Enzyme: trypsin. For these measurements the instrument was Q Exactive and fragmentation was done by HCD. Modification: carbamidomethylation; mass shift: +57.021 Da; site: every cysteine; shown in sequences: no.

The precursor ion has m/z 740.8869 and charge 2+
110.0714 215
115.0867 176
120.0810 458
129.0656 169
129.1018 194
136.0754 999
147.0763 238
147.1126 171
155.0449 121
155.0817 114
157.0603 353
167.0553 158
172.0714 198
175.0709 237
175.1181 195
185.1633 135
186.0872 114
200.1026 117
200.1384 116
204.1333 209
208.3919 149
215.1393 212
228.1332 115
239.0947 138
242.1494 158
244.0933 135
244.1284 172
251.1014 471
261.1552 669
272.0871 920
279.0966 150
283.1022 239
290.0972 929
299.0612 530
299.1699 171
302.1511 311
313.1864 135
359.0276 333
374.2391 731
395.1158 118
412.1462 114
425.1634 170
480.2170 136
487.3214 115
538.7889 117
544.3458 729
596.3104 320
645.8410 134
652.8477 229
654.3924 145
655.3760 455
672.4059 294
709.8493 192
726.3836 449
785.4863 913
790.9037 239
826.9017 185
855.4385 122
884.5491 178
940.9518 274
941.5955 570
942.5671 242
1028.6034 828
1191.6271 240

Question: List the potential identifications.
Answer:
1. SSDYSGVIQGLLGGK [99%]

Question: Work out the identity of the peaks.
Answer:
147.1126: y1
204.1333: y2
261.1552: y3
374.2391: y4
487.3214: y5
544.3458: y6
672.4059: y7
785.4863: y8
884.5491: y9
1028.6034: y11
175.0709: b2
290.0972: b3
129.1018: y1-H2O
244.1284: y3-NH3
655.3760: y7-NH3
157.0603: b2-H2O
272.0871: b3-H2O
147.0763: a2
186.0872: int(QG)
228.1332: int(LGG)
242.1494: int(IQ)
251.1014: int(YS)
279.0966: int(DY)
299.1699: int(IQG)
136.0754: Imm-Y

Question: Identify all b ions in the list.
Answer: b2 and b3.